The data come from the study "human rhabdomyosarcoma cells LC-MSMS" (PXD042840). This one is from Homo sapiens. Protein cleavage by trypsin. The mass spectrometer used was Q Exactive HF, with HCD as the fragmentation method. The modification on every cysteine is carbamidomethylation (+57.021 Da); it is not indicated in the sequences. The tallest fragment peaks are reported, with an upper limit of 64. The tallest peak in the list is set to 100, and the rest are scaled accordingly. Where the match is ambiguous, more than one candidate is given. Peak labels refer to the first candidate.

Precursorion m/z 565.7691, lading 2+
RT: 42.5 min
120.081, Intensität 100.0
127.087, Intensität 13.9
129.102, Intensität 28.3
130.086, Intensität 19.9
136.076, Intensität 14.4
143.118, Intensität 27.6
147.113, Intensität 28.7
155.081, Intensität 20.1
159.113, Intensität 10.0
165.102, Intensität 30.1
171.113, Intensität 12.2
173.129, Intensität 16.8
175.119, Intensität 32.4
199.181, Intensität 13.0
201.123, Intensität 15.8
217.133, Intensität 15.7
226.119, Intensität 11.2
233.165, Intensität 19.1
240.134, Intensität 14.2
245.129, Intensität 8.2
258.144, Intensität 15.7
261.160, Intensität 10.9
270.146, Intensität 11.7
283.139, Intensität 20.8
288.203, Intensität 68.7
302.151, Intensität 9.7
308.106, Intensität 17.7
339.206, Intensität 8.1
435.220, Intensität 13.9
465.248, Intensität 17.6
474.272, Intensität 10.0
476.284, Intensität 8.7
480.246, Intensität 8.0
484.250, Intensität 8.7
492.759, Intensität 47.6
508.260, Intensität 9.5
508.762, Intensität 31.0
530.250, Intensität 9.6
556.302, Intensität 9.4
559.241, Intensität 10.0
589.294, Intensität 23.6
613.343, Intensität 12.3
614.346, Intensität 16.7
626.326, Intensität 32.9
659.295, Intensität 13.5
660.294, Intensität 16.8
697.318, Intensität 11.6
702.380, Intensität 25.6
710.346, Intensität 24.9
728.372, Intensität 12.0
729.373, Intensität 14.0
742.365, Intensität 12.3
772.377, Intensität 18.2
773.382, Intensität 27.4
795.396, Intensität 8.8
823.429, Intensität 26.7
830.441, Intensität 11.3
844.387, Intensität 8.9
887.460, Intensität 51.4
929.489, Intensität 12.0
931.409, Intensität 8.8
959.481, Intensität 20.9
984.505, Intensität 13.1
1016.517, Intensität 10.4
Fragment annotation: 147.11 y1+ +K; 435.22 y4+ +SNS; 710.35 y6+ +FQ; 823.43 y7+ +L; 308.11 b2+ +FC; 129.10 y1-H2O+; 130.09 y1-NH3+; 120.08 F immonium
ID: FCLFQSNSK (0.75)